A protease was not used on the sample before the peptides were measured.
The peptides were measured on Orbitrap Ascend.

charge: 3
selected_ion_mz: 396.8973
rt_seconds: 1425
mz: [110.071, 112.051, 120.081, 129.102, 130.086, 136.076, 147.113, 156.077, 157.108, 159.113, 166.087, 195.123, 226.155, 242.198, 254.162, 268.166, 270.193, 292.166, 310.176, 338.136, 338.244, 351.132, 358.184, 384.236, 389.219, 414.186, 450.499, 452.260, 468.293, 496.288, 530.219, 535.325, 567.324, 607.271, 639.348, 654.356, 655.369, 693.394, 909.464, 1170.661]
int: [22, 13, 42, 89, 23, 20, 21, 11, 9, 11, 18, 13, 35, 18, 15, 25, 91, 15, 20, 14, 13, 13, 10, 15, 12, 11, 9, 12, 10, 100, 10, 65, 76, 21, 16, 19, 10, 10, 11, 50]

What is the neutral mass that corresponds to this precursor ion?
Evaluating 3 × (m/z − 1.00728) gives 1187.670 Da.

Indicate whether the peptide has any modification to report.
No modifications to list.

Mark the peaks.
147.113 is y1+; 310.176 is y2+; 535.325 is y4+; 268.166 is y4++; 693.394 is y6+; 270.193 is b2+; 496.288 is b4+; 567.324 is b5+; 654.356 is b6+; 129.102 is y1-H2O+; 130.086 is y1-NH3+; 292.166 is y2-H2O+; 242.198 is a2+; 468.293 is a4+; 226.155 is internal PK; 389.219 is internal PKY; 136.076 is immonium Y

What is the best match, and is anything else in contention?
1. RIPEASPKYK (0.99)

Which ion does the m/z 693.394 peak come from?
That peak, m/z 693.394, is y6+: the last 6 residues (ASPKYK), charge 1+.